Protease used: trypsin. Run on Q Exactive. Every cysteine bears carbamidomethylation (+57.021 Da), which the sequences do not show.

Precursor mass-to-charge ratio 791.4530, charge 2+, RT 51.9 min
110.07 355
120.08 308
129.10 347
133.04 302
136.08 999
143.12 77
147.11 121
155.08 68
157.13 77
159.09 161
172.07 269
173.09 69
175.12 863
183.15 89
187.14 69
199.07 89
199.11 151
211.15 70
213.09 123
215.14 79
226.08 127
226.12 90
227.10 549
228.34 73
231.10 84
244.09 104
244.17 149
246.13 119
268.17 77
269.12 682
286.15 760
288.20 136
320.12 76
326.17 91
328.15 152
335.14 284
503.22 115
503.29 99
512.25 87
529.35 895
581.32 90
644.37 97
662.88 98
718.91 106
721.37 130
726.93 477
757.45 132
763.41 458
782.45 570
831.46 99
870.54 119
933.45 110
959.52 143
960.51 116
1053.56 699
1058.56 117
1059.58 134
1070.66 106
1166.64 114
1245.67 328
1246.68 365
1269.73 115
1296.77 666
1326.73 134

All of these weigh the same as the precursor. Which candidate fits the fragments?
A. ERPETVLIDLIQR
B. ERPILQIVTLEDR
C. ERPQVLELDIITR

A, i.e. ERPETVLIDLIQR. Series b and y, matched ions: 12 for A, 4 for B and 4 for C.

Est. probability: 98%
Interpreted peaks: 175.12 y1 | 199.11 internal PE-CO | 213.09 internal ET-H2O | 227.10 internal PE | 231.10 internal ET | 269.12 b2-NH3 | 286.15 b2 | 328.15 internal PET | 512.25 b4 | 529.35 y4 | 644.37 y5 | 726.93 y12++ | 757.45 y6 | 782.45 p-H2O++ | 870.54 y7 | 1053.56 b9 | 1070.66 y9 | 1166.64 b10 | 1296.77 y11